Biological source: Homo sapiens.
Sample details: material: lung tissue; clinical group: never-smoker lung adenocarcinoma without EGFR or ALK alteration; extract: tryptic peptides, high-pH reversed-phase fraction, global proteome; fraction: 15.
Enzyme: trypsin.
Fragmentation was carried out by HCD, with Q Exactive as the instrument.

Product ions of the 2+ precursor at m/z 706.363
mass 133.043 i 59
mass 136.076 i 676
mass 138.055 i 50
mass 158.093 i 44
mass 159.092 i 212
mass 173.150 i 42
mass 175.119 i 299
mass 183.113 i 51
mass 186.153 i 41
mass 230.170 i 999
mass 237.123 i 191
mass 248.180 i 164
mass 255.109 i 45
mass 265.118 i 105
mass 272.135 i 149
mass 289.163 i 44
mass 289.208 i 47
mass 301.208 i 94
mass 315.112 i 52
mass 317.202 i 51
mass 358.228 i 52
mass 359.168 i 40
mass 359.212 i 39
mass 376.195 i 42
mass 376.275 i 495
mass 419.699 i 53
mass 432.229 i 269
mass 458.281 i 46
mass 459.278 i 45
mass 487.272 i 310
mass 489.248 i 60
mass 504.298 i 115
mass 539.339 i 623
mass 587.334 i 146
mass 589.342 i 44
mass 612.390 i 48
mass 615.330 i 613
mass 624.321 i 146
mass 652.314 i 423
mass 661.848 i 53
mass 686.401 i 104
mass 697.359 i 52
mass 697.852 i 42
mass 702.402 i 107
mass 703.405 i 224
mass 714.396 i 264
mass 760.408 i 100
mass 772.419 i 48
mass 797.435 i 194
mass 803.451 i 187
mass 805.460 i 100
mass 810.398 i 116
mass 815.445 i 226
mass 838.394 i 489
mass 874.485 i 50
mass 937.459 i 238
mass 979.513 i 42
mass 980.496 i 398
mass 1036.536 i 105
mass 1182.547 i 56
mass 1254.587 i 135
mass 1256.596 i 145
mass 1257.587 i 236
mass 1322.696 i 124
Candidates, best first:
* (+229.16)-SDGYWVVSNR | 0.99
Chemical formula: C60[13C]4H95N16[15N]O19 | Matched intensity: 46% | Bonds covered: 9 of 9 | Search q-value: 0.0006 | Protein: Tripeptidyl-peptidase 1 (TPP1, O14773) | Protein positions: 456-465 | Species: Homo sapiens | Specificity: one end was not made by the enzyme
Interpreted peaks:
y1	175.119
y2	289.163
y3	376.195
y6	760.408
y8	980.496
b1	317.202
b2	432.229
b3	489.248
b4	652.314
b5	838.394
b6	937.459
b7	1036.536
y1-NH3	158.093
y2-NH3	272.135
y3-NH3	359.168
a1	289.208
a4	624.321
a5	810.398
prec-H2O(2+)	697.359
prec-NH3(2+)	697.852
Imm-Y	136.076
Imm-W	159.092
cleaved tag	230.170